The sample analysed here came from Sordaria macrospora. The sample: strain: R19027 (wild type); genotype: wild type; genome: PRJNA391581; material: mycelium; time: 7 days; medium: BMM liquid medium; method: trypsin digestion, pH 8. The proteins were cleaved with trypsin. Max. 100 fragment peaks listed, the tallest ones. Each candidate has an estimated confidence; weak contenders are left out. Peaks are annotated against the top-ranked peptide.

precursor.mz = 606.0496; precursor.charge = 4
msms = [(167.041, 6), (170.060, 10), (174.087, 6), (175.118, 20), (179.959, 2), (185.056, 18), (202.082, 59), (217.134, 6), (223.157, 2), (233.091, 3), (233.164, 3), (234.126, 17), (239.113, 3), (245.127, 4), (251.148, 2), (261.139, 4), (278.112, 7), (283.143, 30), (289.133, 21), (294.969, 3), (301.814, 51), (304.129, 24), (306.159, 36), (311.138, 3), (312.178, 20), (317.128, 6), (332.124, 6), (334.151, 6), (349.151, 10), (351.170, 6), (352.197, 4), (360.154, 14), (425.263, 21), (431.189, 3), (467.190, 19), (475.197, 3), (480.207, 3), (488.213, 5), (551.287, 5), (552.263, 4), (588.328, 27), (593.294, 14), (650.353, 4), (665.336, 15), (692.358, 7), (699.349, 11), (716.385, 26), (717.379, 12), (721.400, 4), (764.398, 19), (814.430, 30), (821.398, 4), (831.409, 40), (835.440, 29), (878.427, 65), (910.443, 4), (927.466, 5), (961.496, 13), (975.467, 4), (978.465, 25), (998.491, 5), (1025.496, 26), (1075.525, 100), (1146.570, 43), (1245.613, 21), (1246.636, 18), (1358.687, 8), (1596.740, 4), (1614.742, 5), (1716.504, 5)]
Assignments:
- 175.118: y1+ +R
- 312.178: y2+ +H
- 425.263: y3+ +L
- 588.328: y4+ +Y
- 716.385: y5+ +Q
- 831.409: y6+ +D
- 978.465: y7+ +F
- 1075.525: y8+ +P
- 1146.570: y9+ +A
- 1245.613: y10+ +V
- 202.082: b2+ +SN
- 349.151: b3+ +F
- 699.349: y5-NH3+
- 185.056: b2-NH3+
- 332.124: b3-NH3+
- 174.087: a2+
- 217.134: int PF-CO
- 223.157: int HL-CO
- 239.113: int TH
- 245.127: int PF
- 251.148: int HL
- 278.112: int YN
- 283.143: int FY-CO
- 311.138: int FY
- 352.197: int THL
- 360.154: int PFD
- 431.189: int APFD
- 488.213: int PFDQ
Proposed sequence: SNFYNAQTHLVAPFDQYLHR (confidence 0.99)
Chemical formula: C111H157N31O31 | Theoretical neutral mass: 2420.1662 Da | Share of listed intensity explained: 50% | Organism: Sordaria macrospora | Observed mass: 2420.169 Da | Stretches of unproven order: S1-N2, Y4-L10